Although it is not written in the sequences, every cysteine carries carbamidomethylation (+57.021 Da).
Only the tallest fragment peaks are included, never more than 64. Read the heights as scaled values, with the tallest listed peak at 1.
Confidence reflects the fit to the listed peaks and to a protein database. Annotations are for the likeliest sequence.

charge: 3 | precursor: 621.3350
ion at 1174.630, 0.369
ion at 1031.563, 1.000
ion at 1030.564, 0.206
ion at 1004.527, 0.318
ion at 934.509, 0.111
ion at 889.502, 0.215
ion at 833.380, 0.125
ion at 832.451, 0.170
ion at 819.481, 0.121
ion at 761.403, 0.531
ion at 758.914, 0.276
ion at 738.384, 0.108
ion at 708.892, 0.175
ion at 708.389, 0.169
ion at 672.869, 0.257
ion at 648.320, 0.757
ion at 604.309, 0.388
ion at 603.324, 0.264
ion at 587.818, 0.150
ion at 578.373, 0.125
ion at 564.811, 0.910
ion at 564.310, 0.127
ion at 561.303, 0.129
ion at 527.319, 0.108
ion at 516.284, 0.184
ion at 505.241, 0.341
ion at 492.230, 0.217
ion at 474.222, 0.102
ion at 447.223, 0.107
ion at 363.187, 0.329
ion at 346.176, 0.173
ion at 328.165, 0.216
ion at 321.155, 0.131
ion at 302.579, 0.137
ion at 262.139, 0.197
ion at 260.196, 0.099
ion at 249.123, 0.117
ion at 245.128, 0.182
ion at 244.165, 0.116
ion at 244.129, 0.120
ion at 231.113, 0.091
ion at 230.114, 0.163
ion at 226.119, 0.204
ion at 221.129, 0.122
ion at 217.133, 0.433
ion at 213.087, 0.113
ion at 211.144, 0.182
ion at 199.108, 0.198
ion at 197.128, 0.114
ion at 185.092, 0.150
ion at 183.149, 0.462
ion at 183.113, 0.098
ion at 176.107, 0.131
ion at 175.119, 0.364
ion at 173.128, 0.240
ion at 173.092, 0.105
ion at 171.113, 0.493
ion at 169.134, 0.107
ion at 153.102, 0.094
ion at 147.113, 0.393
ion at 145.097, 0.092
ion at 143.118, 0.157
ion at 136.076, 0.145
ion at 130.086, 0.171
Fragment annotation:
648.32	y6
761.40	y7
171.11	a2
217.13	internal-PF-CO
147.11	y1
1174.63	y11
363.19	y3
1004.53	y9
758.91	y15^2+
672.87	y13^2+
492.23	y4
328.17	b3-H2O
889.50	y8
199.11	b2
262.14	y2
245.13	internal-PF
708.89	y14^2+ iso1
346.18	b3
130.09	y1-NH3
832.45	y16^2+
708.39	y14^2+
230.11	internal-TAG
587.82	y11^2+
221.13	internal-FT-CO
244.13	y2-H2O
249.12	internal-FT
447.22	b4
173.09	y3-H2O^2+
474.22	y4-H2O
231.11	internal-FT-H2O
What it could be:
- TPFTAGLGLDKIGVETDK | confident
Formula: C83H136N20O28
Precursor error: -0.1 ppm
Bonds covered: 13 of 17
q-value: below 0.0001
Protein: dihydrolipoyl dehydrogenase (KK1_025543, A0A151SCV7)
Species: Cajanus cajan

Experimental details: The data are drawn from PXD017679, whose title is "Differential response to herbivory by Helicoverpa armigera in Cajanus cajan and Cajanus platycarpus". The sample was prepared from Cajanus cajan. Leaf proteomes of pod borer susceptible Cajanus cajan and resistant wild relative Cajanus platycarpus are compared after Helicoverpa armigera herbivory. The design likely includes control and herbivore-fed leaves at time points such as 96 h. Sample conditions: material: leaf. Protein cleavage by trypsin. Acquired on Q Exactive HF.